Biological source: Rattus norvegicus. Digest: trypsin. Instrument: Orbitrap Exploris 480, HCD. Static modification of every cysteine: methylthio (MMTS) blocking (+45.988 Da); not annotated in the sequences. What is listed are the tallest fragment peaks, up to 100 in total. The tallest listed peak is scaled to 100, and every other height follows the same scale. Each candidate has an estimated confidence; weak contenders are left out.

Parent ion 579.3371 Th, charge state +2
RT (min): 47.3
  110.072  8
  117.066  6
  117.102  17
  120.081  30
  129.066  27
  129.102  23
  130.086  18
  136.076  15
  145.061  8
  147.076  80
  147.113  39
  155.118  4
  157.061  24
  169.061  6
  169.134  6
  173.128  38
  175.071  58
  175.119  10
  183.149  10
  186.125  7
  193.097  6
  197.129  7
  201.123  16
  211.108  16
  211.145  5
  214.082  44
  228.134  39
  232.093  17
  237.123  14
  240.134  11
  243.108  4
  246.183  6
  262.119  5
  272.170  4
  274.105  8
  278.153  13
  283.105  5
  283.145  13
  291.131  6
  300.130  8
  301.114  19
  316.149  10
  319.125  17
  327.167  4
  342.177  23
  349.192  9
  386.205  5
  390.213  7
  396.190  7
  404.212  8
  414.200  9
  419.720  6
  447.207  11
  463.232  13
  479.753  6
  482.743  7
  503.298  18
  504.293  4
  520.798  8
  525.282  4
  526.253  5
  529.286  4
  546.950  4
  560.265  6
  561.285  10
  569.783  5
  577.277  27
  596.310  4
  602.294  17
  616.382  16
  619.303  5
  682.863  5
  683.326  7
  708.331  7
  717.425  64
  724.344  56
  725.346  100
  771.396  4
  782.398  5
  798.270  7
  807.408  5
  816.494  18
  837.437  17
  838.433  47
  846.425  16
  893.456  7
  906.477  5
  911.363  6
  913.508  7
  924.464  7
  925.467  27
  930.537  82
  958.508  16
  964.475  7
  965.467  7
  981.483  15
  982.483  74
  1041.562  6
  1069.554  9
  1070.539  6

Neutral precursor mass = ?
1156.660 Da = 2 × (m/z − 1.00728).

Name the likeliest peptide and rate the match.
VQNVTISQLR (prob. 99%)

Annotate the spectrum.
| m/z | ion |
|---|---|
| 175.119 | y1 |
| 503.298 | y4 |
| 616.382 | y5 |
| 717.425 | y6 |
| 816.494 | y7 |
| 930.537 | y8 |
| 228.134 | b2 |
| 342.177 | b3 |
| 913.508 | y8-NH3 |
| 1041.562 | y9-NH3 |
| 520.798 | y9-H2O++ |
| 211.108 | b2-NH3 |

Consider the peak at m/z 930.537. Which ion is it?
m/z: 930.537 | Ion: y8 | Description: the last 8 residues (NVTISQLR), charge 1+

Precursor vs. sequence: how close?
That is an error of +2.8 ppm, since the calculated m/z is 579.3355.